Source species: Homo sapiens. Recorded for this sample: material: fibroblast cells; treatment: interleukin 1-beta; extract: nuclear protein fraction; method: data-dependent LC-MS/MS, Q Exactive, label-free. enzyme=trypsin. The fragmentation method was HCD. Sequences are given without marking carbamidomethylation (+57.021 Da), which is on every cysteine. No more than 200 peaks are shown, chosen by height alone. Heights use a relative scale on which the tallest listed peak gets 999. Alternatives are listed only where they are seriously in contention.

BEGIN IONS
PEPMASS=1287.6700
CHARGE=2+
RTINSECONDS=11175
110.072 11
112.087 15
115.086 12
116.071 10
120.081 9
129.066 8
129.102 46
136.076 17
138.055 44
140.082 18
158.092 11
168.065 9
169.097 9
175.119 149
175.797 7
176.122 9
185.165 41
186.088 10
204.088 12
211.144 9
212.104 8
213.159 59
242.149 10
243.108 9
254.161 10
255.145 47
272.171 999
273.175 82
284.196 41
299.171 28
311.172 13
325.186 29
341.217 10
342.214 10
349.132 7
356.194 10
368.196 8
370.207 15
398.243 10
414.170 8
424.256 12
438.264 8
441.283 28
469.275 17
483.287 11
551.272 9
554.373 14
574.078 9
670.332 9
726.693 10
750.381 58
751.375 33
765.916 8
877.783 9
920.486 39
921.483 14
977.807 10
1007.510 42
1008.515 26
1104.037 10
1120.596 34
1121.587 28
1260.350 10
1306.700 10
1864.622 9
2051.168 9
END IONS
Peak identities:
175.12  y1
272.17  y2
750.38  y6
920.49  y8
1007.51  y9
1120.60  y10
1306.70  y12
213.16  b2
284.20  b3
469.28  b6
158.09  y1-17
254.16  y2-18
255.15  y2-17
185.17  a2
441.28  a6
129.07  int. AG
186.09  int. GQ
243.11  int. GQG
299.17  int. LGQ
356.19  int. GLGQ
112.09  Imm-R-17
136.08  Imm-Y
176.12  y1 iso1
273.18  y2 iso1
921.48  y8 iso1
1008.52  y9 iso1
Peptide call: VLAAGGLGQGGGGGQSSVLSGISLYDPR via the M+1 peak
Estimated confidence: 90%
Next best: -
Monoisotopic mass: 2572.3245 Da
Share of listed intensity explained: 77%
Backbone bonds with an ion: 10 of 27
Species: Homo sapiens
Residues the ladder does not order: V1-L2, A4-G6, L7-S16, S17-V18, G21-I22, S23-D26